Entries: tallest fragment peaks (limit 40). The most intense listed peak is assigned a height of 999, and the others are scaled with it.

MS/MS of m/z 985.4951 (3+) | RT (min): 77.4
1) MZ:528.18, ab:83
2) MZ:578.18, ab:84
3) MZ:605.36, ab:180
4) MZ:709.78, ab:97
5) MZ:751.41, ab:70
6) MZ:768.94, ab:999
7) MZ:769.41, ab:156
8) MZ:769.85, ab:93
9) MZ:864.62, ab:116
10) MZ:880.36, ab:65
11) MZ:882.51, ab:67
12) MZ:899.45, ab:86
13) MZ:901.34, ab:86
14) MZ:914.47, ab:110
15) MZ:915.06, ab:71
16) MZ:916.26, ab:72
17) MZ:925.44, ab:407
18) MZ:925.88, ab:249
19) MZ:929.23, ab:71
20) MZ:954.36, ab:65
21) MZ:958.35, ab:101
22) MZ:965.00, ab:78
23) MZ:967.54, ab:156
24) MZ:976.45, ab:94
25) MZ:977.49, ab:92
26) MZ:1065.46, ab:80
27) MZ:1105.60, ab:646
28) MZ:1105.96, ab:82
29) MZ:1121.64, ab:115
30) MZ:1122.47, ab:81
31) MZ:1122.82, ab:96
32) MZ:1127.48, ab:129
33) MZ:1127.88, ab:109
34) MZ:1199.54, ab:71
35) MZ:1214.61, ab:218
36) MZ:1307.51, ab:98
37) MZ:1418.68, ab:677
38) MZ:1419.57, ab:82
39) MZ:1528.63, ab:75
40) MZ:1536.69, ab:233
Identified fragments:
mz,ion
605.36,y5
709.78,b14²⁺
751.41,b8
768.94,y15²⁺
864.62,b9
914.47,b19²⁺ or y27³⁺
925.44,y18²⁺
929.23,y8
1105.60,b11
1127.48,y10
1214.61,y11
1418.68,b14
1419.57,b14 isotope
1536.69,y15
Possible sequences:
1. TLHAAGEALLQPSEPPGASPTPQVAETER - 90%
Explained intensity: 62%; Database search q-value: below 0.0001; Residues the ladder does not order: T1-A8, L10-Q11, P12-E14, P15-A18, P20-T21, P22-V24, A25-R29

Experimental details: Source species: Prymnesium parvum. Recorded for this sample: strain: 12B1; material: lyophilized cell pellet; extract: tryptic peptides (urea/SDS lysate). For digestion, trypsin was used. The instrument in this experiment was Orbitrap Fusion; ions were fragmented by CID. Low-resolution MS/MS; allow 0.5 m/z on fragment masses.